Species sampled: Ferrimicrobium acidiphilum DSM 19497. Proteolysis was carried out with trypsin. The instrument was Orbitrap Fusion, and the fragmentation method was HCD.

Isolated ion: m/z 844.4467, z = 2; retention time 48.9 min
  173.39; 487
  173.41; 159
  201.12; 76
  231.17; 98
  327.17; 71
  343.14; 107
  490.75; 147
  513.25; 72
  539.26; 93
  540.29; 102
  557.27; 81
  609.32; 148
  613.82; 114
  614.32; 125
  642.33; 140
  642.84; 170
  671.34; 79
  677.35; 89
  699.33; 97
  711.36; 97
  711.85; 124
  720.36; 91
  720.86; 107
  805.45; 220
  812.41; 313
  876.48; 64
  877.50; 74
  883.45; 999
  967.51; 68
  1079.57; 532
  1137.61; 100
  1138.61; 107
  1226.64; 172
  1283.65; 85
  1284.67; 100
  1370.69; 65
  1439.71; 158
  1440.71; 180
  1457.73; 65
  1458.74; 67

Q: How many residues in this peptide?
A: 15 amino acid residues.

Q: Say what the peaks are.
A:
231.17 → y(2)+
609.32 → y(6)+
805.45 → y(8)+
876.48 → y(9)+
513.25 → b(4)+
699.33 → b(5)+
812.41 → b(6)+
883.45 → b(7)+
490.75 → b(8)++
1079.57 → b(9)+
540.29 → b(9)++
1226.64 → b(10)+
613.82 → b(10)++
1283.65 → b(11)+
642.33 → b(11)++
1370.69 → b(12)+
1457.73 → b(13)+
1439.71 → b(13)-H2O+
720.36 → b(13)-H2O++
201.12 → internal SL
614.32 → b(10)++ isotope
642.84 → b(11)++ isotope
720.86 → b(13)-H2O++ isotope
1440.71 → b(13)-H2O+ isotope
1458.74 → b(13)+ isotope

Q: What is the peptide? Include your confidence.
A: FLHDWLAPVFGSSLV
Probability correct: 99%

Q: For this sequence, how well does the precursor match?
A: The computed m/z is 844.4458; the error is therefore +1.1 ppm.

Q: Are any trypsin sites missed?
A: Missed sites: 0.

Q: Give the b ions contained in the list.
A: b4, b5, b6, b7, b8, b9, b10, b11, b12 and b13.